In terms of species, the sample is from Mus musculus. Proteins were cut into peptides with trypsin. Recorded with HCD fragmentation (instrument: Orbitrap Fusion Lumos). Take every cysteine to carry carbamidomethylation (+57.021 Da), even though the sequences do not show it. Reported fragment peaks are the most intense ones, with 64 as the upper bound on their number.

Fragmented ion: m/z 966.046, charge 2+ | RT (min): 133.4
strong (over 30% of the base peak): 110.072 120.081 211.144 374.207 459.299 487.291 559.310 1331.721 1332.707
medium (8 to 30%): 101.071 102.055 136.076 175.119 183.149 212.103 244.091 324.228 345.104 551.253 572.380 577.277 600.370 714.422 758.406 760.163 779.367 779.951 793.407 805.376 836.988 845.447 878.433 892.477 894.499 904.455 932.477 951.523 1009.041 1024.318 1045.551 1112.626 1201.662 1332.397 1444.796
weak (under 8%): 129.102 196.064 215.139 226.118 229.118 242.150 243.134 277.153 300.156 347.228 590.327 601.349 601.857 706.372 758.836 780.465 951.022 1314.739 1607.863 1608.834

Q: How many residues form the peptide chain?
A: The peptide has 17 residues.

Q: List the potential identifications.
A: LPLYLPQTLVSFPDSIK
Chance of being right: 99%

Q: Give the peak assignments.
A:
m/z 101.071: immonium Q
m/z 120.081: immonium F
m/z 129.102: y1-18
m/z 136.076: immonium Y
m/z 183.149: a2
m/z 211.144: b2
m/z 324.228: b3
m/z 347.228: y3
m/z 374.207: internal-PLY
m/z 459.299: a4
m/z 487.291: b4
m/z 559.310: y5
m/z 572.380: a5
m/z 600.370: b5
m/z 706.372: y6
m/z 793.407: y7
m/z 892.477: y8
m/z 1331.721: y12
m/z 1444.796: y13
m/z 1607.863: y14

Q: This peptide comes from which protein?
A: Germinal-center associated nuclear protein (Mcm3ap, Q9WUU9), residues 1891 to 1907.

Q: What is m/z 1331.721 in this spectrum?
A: The annotation at m/z 1331.721 is y12, which stands for the last 12 residues (PQTLVSFPDSIK), charge 1+.

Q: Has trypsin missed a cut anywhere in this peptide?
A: None present.